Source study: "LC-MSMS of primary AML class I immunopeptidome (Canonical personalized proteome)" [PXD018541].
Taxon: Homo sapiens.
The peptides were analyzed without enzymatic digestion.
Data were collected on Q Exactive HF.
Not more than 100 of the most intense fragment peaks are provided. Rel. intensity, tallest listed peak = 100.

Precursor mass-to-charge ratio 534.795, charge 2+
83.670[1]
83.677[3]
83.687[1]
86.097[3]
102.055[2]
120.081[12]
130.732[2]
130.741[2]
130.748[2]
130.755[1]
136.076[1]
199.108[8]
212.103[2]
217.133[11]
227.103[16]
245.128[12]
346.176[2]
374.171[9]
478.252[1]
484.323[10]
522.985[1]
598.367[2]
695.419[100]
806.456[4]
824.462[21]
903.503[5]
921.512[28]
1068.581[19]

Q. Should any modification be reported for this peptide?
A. No, none.

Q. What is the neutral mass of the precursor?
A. 1067.575 Da; that is (m/z − 1.00728) times 2.

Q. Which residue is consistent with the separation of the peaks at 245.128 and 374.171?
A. Measured gap 129.043 versus residue mass 129.043: a match to glutamate (E).

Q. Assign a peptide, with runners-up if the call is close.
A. FPEPNPRVI
Estimated confidence: 0.99

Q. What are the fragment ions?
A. 86.097 is immonium L/I | 102.055 is immonium E | 120.081 is immonium F | 199.108 is int(PE-28) | 212.103 is int(PN) | 217.133 is a2 | 227.103 is int(PE) | 245.128 is b2 | 346.176 is a3 | 374.171 is b3 | 484.323 is y4 | 598.367 is y5 | 695.419 is y6 | 806.456 is y7-18 | 824.462 is y7 | 903.503 is y8-18 | 921.512 is y8 | 1068.581 is precursor

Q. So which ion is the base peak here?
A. Peak at m/z 695.419, assigned y6: the last 6 residues (PNPRVI), charge 1+.

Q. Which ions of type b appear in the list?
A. b2 and b3.